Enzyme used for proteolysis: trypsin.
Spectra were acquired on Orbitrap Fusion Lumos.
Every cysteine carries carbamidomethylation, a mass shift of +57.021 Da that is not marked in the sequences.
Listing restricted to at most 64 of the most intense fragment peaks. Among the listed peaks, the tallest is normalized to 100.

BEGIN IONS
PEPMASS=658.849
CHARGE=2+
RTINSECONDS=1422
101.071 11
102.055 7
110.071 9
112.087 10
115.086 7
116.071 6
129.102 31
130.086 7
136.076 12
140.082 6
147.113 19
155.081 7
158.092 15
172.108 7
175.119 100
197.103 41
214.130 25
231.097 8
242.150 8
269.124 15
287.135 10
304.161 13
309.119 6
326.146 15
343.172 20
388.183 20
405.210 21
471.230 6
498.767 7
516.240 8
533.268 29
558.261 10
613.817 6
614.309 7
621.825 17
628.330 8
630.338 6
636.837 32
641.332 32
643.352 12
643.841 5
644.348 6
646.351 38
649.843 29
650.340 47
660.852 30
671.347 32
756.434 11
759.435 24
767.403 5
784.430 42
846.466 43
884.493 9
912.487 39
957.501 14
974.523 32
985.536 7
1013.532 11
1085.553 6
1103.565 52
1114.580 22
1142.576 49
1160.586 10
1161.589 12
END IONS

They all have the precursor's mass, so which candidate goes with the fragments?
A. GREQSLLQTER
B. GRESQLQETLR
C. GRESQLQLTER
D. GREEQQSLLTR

Select A (GREQSLLQTER).

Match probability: 0.99
Explained peaks:
101.071  immonium Q
102.055  immonium E
112.087  immonium R-NH3
158.092  y1-NH3
175.119  y1
197.103  b2-NH3
214.130  b2
231.097  internal TE
242.150  internal LQ
287.135  y2-NH3
304.161  y2
326.146  b3-NH3
343.172  b3
388.183  y3-NH3
405.210  y3
471.230  b4
516.240  y4-NH3
533.268  y4
558.261  b5
621.825  y10-NH3 2+
630.338  y10 2+
643.352  a6
646.351  y5
649.843  precursor-H2O 2+
650.340  precursor-NH3 2+
671.347  b6
756.434  a7
759.435  y6
767.403  b7-NH3
784.430  b7
846.466  y7
884.493  a8
912.487  b8
957.501  y8-NH3
974.523  y8
985.536  a9
1013.532  b9
1085.553  y9-H2O
1103.565  y9
1114.580  a10
1142.576  b10